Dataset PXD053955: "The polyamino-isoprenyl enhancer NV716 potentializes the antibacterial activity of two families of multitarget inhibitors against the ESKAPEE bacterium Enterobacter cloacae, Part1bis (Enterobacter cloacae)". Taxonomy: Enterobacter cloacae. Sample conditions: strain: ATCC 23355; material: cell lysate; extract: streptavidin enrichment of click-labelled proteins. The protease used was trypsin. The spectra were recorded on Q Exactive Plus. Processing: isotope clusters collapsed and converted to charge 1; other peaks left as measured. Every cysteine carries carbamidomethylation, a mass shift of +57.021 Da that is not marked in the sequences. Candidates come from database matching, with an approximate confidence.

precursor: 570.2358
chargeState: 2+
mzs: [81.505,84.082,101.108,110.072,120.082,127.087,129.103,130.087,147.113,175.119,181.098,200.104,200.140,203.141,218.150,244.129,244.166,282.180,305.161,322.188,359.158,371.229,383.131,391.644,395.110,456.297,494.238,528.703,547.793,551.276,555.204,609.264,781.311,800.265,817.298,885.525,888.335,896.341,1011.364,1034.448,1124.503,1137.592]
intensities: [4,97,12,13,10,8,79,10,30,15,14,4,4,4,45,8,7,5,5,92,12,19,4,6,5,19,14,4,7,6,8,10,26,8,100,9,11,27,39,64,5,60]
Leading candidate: KDN[Deamidated]GDDGDFR 99%
Elemental formula: C45H66N14O21; Theoretical neutral mass: 1138.4527 Da; Bonds covered: 7 of 9; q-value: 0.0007; Source protein: Erythronate-4-phosphate dehydrogenase (pdxB, A0A330GHD9); Location: 150-159; Protein's organism: Enterobacter cloacae; Observed mass: 1138.457 Da; Stretches of unproven order: G4-D5, G7-D8
Fragment annotation:
84.082 immonium K-NH3
101.108 a1+
120.082 immonium F
175.119 y1+
244.129 b2+
305.161 y2-NH3+
322.188 y2+
359.158 b3+
494.238 y4+
609.264 y5+
781.311 y7+
800.265 b8-H2O+
896.341 y8+
1011.364 y9+